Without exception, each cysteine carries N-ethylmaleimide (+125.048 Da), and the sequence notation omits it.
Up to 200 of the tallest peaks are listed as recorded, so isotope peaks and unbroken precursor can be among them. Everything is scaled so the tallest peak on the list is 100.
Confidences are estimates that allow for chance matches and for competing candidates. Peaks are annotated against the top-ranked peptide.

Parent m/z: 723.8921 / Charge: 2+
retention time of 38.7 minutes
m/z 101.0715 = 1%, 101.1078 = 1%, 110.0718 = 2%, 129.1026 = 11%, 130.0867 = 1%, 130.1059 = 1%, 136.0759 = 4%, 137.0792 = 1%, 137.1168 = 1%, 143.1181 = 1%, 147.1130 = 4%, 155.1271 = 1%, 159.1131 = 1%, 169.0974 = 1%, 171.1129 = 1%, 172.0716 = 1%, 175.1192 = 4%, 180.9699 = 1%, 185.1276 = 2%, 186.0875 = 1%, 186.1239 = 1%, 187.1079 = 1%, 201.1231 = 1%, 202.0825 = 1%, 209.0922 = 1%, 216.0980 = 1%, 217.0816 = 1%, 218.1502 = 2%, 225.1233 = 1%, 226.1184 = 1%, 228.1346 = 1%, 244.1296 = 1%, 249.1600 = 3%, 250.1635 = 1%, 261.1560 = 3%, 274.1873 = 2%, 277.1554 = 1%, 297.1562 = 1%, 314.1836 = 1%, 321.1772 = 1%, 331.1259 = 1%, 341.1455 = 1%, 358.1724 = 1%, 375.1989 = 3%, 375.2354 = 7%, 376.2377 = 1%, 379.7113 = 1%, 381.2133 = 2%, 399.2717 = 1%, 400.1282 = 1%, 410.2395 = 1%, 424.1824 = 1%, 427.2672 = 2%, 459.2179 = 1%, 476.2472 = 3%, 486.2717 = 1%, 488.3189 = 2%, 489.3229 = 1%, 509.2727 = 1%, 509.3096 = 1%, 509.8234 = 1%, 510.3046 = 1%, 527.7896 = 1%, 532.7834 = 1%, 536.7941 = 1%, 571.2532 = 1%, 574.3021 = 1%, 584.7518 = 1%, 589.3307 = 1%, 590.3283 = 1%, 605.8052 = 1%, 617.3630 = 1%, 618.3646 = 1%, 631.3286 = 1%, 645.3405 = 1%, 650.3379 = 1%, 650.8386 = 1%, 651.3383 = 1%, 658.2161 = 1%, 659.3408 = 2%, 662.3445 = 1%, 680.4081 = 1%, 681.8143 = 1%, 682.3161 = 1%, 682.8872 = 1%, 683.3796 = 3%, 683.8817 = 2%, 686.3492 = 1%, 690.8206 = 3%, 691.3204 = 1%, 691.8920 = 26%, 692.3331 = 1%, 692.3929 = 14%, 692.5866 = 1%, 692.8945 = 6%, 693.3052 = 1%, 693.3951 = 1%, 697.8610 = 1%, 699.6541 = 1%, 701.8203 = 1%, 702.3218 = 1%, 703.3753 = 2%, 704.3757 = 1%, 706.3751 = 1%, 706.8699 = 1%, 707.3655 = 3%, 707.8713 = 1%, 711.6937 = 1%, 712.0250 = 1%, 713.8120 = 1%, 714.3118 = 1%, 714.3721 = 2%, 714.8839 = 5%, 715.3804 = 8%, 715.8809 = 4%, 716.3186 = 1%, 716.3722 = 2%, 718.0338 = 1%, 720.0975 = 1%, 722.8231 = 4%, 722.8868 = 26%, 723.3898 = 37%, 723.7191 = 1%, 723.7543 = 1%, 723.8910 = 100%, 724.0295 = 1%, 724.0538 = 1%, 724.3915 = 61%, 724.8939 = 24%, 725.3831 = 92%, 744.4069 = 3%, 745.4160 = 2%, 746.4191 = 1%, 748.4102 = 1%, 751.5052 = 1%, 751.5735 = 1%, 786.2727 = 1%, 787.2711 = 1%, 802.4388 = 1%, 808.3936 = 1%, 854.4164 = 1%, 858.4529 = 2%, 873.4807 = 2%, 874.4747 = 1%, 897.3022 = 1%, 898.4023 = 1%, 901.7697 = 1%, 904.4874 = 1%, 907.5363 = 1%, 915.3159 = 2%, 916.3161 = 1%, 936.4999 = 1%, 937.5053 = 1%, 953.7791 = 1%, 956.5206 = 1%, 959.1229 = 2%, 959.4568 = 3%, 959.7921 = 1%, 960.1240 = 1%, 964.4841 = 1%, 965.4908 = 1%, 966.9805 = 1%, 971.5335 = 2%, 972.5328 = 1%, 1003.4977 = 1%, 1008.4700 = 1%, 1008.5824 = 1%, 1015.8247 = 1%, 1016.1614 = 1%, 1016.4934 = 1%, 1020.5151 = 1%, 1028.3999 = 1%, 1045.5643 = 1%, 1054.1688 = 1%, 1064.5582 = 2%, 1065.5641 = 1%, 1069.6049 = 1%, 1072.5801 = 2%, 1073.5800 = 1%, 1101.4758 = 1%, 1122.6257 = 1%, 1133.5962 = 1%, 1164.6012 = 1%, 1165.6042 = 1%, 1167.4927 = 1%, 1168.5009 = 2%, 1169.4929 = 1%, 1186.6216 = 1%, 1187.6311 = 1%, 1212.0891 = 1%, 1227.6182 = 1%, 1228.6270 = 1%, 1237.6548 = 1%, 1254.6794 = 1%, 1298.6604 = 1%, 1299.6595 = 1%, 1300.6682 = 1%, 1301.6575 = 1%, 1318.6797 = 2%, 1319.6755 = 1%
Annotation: y1 = 147.1130 | y2 = 261.1560 | y3 = 375.1989 | y4 = 476.2472 | y5 = 589.3307 | y6 = 703.3753 | y7 = 802.4388 | y8 = 873.4807 | y9 = 1020.5151 | y10 = 1133.5962 | y11++ = 631.3286 | y12 = 1318.6797 | b2 = 186.1239 | b3 = 314.1836 | b4 = 427.2672 | b5 = 574.3021 | b6 = 645.3405 | b7 = 744.4069 | b8 = 858.4529 | b9 = 971.5335 | b9++ = 486.2717 | b10 = 1072.5801 | b10++ = 536.7941 | b11 = 1186.6216 | b12 = 1300.6682 | y1-H2O = 129.1026 | y1-NH3 = 130.0867 | y2-NH3 = 244.1296 | y3-NH3 = 358.1724 | y4-NH3 = 459.2179 | y6-NH3 = 686.3492 | y9-CH4SO = 956.5206 | y9-NH3 = 1003.4977 | y10-CH4SO = 1069.6049 | y12-CH4SO = 1254.6794 | b2-NH3 = 169.0974 | b3-NH3 = 297.1562 | b4-NH3 = 410.2395 | b5-CH4SO = 510.3046 | b7-CH4SO = 680.4081 | b9-CH4SO = 907.5363 | b10-CH4SO = 1008.5824 | b10-H2O++ = 527.7896 | b11-CH4SO = 1122.6257 | a1 = 101.1078 | a4 = 399.2717 | precursor-CH4SO++ = 691.8920 | precursor-H2O++ = 714.8839 | precursor-NH3++ = 715.3804 | precursor++ = 723.8910 | imm(Q) = 101.0715 | y1-H2O isotope = 130.1059 | precursor-CH4SO++ isotope = 692.3929 | precursor-CH4SO++ 2nd isotope = 692.8945 | precursor-CH4SO++ 3rd isotope = 693.3951 | y6 isotope = 704.3757 | precursor-NH3++ isotope = 715.8809 | precursor++ isotope = 724.3915 | precursor++ 2nd isotope = 724.8939 | b7 isotope = 745.4160 | b7 2nd isotope = 746.4191 | b9 isotope = 972.5328 | b10 isotope = 1073.5800 | b11 isotope = 1187.6311 | y12 isotope = 1319.6755
Assignment: KGQLM[Oxidation]AVNLTNNK, probability 0.99
Elemental formula: C60H107N19O20S
Calculated mass: 1445.7660 Da
Precursor mass error: +2.5 ppm
Intensity explained: 52%
Bond coverage: 12 of 12
Protein match: Ligatin (eIF2D, Q9GU72)
Residues: 130-142
Species: Drosophila melanogaster
Precursor neutral mass: 1445.770 Da

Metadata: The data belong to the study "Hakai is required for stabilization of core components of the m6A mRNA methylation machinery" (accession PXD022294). Organism of origin: Drosophila melanogaster. Conditions of this sample: strain: S2R+; material: cells; silac mix: Hakai knockdown (heavy) vs lacZ control knockdown (light), forward. Digest: trypsin. Recorded with HCD fragmentation (instrument: Q Exactive Plus).